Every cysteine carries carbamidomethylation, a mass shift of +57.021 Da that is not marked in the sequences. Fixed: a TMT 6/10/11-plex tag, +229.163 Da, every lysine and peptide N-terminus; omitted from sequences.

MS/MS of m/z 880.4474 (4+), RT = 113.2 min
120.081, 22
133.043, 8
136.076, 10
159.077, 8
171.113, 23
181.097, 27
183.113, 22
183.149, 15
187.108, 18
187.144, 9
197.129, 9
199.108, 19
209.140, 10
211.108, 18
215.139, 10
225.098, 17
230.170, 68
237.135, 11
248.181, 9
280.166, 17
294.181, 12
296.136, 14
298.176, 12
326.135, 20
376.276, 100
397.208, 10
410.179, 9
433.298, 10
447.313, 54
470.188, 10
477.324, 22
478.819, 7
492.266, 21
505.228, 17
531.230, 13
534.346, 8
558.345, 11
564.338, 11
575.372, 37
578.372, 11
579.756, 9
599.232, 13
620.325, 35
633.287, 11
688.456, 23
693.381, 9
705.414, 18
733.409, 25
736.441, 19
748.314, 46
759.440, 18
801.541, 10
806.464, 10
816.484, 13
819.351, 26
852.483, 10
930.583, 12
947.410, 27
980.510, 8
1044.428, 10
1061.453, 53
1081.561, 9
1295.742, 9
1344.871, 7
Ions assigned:
376.28 → y1
230.17 → whole tag
447.31 → y2
1061.45 → b7
748.31 → b4
575.37 → y3
947.41 → b6
819.35 → b5
688.46 → y4
280.17 → PLS-H2O internal
505.23 → b2
298.18 → PLS internal
930.58 → y6
633.29 → b3
558.35 → y3-NH3
801.54 → y5
1044.43 → b7-NH3
133.04 → Imm-C(cam)
Peptide call: CDQDAQNPLSAGLQGACLMETVELLQAK
How sure: 90%
Lower-ranked matches: nothing close
Modifications: only the fixed ones
Molecular formula: C142[13C]8H250N38[15N]2O50S3
Monoisotopic mass: 3517.7621 Da
Mass error: -0.4 ppm
Share of listed intensity explained: 46%
Organism: Mus musculus
Order not fixed by the main ion series: C1-D2, P8-V22

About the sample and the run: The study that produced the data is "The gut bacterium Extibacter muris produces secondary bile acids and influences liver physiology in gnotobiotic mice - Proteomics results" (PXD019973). The specimen is from Mus musculus. Conditions of this sample: material: liver. The protease used was trypsin. Instrument for these spectra: Q Exactive HF.